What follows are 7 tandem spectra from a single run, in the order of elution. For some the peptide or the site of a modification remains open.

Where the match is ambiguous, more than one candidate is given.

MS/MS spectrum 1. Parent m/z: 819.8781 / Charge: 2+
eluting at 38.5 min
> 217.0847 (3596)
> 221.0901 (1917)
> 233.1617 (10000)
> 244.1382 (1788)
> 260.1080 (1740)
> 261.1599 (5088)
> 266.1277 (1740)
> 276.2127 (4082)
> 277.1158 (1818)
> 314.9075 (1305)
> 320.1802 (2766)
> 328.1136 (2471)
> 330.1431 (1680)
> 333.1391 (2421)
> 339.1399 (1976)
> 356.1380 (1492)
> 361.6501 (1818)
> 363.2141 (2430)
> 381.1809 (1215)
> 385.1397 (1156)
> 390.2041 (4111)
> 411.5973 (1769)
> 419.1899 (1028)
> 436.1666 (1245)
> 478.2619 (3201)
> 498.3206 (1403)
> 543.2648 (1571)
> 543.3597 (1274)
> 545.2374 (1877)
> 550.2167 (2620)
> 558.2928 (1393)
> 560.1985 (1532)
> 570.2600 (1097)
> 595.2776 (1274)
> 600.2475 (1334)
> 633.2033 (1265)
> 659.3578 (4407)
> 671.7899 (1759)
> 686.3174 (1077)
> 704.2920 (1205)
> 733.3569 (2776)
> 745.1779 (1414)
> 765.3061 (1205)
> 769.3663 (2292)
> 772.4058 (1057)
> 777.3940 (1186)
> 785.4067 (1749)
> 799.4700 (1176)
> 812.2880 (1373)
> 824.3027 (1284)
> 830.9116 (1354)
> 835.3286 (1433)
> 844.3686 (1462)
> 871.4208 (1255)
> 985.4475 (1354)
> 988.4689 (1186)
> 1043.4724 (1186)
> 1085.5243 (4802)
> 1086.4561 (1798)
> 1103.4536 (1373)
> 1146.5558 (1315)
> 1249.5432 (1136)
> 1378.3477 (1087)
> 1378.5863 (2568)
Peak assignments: 233.16 -> a2+, 261.16 -> b2+, 390.20 -> b3+, 769.37 -> y6+, 985.45 -> y8+, 1249.54 -> b10+, 1378.59 -> y11+
ID: FLEYTDTSYEDKK
How sure: outside chance, 35%

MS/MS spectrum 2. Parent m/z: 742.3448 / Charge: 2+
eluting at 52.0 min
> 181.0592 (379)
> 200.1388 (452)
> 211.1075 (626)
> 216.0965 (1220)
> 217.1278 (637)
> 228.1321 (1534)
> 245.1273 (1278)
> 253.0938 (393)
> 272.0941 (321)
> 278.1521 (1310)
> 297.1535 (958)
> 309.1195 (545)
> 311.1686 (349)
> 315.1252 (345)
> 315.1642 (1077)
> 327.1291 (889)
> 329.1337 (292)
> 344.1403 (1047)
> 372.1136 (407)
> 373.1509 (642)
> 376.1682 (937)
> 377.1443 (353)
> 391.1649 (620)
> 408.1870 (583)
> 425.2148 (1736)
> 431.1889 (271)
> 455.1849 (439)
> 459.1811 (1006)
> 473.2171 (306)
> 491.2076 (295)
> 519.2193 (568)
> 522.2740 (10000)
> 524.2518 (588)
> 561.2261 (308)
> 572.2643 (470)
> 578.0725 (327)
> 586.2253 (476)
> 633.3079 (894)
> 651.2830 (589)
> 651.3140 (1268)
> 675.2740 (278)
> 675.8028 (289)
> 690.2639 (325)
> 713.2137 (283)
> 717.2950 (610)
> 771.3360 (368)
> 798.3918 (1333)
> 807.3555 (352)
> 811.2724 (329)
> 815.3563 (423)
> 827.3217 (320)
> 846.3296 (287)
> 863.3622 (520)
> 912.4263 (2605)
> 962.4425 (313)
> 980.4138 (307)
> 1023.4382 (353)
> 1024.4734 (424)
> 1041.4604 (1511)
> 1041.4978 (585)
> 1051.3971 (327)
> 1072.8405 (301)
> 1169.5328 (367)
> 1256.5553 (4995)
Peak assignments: 200.14 -> a2+, 211.11 -> b2-NH3+, 216.10 -> internal QS, 228.13 -> b2+, 245.13 -> internal PF, 278.15 -> y2+, 297.15 -> b3-H2O+, 315.16 -> b3+, 376.17 -> internal PFM, 408.19 -> y3-NH3+, 425.21 -> y3+, 459.18 -> internal SQEN, 519.22 -> internal QENF, 522.27 -> y4+, 572.26 -> b5+, 633.31 -> y5-H2O+, 651.31 -> y5+, 798.39 -> y6+, 815.36 -> b7-H2O+, 912.43 -> y7+, 1041.46 -> y8+, 1169.53 -> y9+, 1256.56 -> y10+
ID: VQSQENFEPFMK
How sure: secure, 99%
Error: -4.2 ppm
Intensity explained: 68%
Order not fixed by the main ion series: V1-Q2, M11-K12

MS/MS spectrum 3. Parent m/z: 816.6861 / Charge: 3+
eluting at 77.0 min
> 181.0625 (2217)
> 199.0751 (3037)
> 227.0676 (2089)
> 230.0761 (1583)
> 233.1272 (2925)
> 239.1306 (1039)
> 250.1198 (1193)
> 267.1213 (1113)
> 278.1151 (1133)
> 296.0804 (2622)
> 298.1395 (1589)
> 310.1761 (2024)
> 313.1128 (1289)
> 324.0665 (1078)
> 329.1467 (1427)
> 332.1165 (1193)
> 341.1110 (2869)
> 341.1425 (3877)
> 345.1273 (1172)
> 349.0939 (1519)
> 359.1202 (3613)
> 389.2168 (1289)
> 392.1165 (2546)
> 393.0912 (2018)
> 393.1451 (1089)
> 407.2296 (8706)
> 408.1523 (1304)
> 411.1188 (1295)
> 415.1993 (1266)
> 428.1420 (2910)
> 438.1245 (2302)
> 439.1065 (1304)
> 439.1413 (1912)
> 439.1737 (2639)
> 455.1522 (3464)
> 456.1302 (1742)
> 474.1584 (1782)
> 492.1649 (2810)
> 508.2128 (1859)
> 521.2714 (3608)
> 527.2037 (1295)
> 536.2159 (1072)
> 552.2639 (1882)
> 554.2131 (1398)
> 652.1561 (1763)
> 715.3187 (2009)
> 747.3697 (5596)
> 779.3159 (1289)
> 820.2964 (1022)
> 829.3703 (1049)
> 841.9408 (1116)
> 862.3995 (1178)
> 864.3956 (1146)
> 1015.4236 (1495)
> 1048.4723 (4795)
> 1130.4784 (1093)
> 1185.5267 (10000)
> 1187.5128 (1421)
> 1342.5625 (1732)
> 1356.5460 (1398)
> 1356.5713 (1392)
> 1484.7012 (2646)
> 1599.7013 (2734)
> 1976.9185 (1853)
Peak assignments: 227.07 -> b2-H2O+, 230.08 -> internal N(+0.98)N, 250.12 -> internal NY-CO, 278.12 -> internal NY, 310.18 -> y2+, 341.11 -> b3-H2O+, 359.12 -> b3+, 389.22 -> y3-H2O+, 407.23 -> y3+, 415.20 -> internal DWI, 439.17 -> internal HWD, 455.15 -> b4-H2O+, 456.13 -> b4-NH3+, 521.27 -> y4+, 554.21 -> b5-H2O+, 747.37 -> y6+, 862.40 -> y7+, 1048.47 -> y8+, 1185.53 -> y9+, 1484.70 -> y11+, 1599.70 -> y12+
ID: EN(+0.98)NNVNYDWIHWDPENPYK
How sure: uncertain, 60%
Other contenders: ENN(+0.98)NVNYDWIHWDPENPYK (outside chance, 35%)
The fragments leave the site open.

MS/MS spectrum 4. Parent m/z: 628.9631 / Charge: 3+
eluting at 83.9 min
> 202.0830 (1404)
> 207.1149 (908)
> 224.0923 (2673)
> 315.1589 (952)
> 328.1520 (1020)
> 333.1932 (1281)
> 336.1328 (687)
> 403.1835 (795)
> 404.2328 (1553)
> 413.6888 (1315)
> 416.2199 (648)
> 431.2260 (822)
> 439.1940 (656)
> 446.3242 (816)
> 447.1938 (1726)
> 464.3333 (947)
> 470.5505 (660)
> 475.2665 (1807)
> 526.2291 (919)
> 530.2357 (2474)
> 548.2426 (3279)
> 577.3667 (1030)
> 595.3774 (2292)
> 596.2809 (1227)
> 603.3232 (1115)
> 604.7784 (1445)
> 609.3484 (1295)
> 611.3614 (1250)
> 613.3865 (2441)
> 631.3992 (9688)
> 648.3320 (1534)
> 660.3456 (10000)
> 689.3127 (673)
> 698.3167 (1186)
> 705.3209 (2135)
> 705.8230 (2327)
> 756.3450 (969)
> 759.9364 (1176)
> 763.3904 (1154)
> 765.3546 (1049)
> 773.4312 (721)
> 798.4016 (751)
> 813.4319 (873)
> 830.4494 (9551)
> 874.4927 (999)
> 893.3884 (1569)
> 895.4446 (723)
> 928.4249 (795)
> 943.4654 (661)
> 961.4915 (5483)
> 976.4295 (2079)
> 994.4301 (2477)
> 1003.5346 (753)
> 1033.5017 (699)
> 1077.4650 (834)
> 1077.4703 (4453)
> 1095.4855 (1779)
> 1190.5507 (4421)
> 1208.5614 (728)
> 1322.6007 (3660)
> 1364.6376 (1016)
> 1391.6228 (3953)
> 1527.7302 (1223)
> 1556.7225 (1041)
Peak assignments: 333.19 -> y2+, 404.23 -> y3+, 475.27 -> y4+, 603.32 -> y5+, 660.35 -> y6+, 773.43 -> y7+, 813.43 -> y8-NH3+, 830.45 -> y8+
ID: DETTLNSFM(+15.99)GLGQAAWK
How sure: probable, 90%
Error: -2.6 ppm
Intensity explained: 22%
Order not fixed by the main ion series: D1-M9, W16-K17

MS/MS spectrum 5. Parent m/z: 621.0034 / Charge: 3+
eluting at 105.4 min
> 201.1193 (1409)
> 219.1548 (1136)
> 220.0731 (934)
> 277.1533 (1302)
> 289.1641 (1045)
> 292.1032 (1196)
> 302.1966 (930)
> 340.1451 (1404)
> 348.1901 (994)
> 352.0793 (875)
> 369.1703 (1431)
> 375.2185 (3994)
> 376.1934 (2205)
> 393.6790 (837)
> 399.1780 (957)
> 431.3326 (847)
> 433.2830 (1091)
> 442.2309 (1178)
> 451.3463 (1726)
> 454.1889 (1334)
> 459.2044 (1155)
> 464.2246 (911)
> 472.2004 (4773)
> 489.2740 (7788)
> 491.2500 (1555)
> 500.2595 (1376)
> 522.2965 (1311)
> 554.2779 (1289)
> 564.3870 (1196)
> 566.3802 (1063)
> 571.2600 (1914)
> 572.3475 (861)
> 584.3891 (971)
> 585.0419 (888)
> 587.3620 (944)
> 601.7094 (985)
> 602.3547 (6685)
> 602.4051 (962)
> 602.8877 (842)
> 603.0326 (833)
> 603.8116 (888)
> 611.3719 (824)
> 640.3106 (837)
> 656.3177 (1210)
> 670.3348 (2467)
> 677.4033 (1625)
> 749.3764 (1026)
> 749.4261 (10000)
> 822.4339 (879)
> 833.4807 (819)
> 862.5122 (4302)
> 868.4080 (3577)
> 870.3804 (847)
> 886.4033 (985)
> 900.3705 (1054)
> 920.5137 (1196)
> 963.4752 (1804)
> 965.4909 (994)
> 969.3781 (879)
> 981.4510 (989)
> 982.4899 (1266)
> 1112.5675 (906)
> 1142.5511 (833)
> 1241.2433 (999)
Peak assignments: 201.12 -> a2+, 289.16 -> y2+, 340.15 -> b3-H2O+, 375.22 -> y6++, 376.19 -> y3+, 454.19 -> b4-H2O+, 472.20 -> b4+, 489.27 -> y4+, 571.26 -> b5+, 602.35 -> y5+, 670.33 -> b6+, 749.43 -> y6+, 862.51 -> y7+, 868.41 -> b8-H2O+, 886.40 -> b8+, 982.49 -> b9-NH3+, 1112.57 -> b10+
ID: EVENVVDTILFLLSNR
How sure: secure, 99%
Error: -5.9 ppm
Intensity explained: 53%
Order not fixed by the main ion series: E1-N4, D7-T8, N15-R16

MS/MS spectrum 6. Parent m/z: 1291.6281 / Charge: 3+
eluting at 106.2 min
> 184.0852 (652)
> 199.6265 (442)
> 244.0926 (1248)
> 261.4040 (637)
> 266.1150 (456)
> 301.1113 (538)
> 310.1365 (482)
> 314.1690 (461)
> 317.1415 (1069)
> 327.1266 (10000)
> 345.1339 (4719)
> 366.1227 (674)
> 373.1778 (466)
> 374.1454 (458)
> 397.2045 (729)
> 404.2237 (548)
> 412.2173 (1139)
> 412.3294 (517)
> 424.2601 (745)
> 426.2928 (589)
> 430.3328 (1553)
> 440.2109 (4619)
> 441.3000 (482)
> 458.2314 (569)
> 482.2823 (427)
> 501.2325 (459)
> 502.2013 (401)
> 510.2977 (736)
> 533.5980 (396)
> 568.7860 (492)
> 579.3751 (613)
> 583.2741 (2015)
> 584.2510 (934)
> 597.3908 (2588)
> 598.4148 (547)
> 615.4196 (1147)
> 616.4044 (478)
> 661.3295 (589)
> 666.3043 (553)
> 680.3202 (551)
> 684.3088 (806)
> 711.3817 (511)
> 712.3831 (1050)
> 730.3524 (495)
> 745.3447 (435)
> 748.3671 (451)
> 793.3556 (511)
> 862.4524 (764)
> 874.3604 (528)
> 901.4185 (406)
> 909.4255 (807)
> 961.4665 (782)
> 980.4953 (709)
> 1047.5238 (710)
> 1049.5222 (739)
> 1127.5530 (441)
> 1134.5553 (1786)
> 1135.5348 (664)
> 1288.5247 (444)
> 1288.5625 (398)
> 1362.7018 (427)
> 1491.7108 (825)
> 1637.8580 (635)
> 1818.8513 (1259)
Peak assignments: 244.09 -> b3+, 583.27 -> b6+, 661.33 -> y5+, 680.32 -> b7+, 730.35 -> y6-H2O+, 748.37 -> y6+, 901.42 -> y15-NH3++, 961.47 -> b10-H2O+, 1047.52 -> y8+, 1134.56 -> y9+, 1491.71 -> y12+, 1637.86 -> b15+, 1818.85 -> y15+
ID: GGEEPLPEGLFWLLVTGQMPTEEQ(+0.98)VSWLSQEWAK
How sure: probable, 85%
Error: -0.8 ppm
Intensity explained: 19%
Order not fixed by the main ion series: G1-E3, E4-L6, E8-V15, T16-M19, P20-E22, E23-V25, W27-L28, Q30-K34

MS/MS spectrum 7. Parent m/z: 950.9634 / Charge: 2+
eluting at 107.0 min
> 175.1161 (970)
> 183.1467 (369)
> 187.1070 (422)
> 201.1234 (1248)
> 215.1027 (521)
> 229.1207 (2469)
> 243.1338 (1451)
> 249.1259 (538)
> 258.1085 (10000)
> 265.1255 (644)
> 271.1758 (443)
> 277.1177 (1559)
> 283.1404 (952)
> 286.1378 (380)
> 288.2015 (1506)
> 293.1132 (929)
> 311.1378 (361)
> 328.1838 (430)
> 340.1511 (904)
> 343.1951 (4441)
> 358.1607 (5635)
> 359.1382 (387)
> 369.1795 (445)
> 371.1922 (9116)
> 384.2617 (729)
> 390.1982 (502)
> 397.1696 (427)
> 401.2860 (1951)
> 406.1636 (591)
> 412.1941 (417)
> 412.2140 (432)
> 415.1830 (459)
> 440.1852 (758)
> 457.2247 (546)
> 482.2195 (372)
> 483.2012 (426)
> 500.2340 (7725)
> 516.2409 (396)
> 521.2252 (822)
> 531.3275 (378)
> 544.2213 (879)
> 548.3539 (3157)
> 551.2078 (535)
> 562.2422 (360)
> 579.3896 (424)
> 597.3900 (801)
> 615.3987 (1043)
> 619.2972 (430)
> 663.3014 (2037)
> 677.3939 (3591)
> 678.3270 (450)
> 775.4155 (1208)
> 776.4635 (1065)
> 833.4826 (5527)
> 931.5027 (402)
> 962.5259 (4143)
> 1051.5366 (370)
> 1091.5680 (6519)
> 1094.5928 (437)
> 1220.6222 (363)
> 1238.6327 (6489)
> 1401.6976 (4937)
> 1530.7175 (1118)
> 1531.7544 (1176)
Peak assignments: 175.12 -> y1+, 243.13 -> internal LE, 258.11 -> b2+, 271.18 -> y2-NH3+, 277.12 -> internal FE, 283.14 -> internal YF-CO, 286.14 -> internal EGV, 288.20 -> y2+, 293.11 -> internal EY, 311.14 -> internal YF, 340.15 -> internal DLE-H2O, 343.20 -> a3+, 358.16 -> internal DLE, 371.19 -> b3+, 384.26 -> y3-NH3+, 390.20 -> internal EFL, 401.29 -> y3+, 415.18 -> internal EEGV, 482.22 -> b4-H2O+, 500.23 -> b4+, 521.23 -> internal DLEY, 531.33 -> y4-NH3+, 548.35 -> y4+, 663.30 -> b5+, 677.39 -> y5+, 776.46 -> y6+, 833.48 -> y7+, 962.53 -> y8+, 1091.57 -> y9+, 1220.62 -> y10-H2O+, 1238.63 -> y10+, 1401.70 -> y11+
ID: (+43.01)-VDLEYFEEGVEFLLR
How sure: probable, 85%
Error: -6.9 ppm
Intensity explained: 81%
Order not fixed by the main ion series: V1-D2

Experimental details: The specimen is from Rattus norvegicus. Liver tissue homogenized and lyophilized; bile after 6 h perfusion; FASP digestion and desalting; nanoHPLC (UltiMate 3000) coupled to ESI-QTOF Impact II; ProteinScape label-free quantification, emPAI for bile. Digestion of the proteins employed trypsin. Spectra from impact II.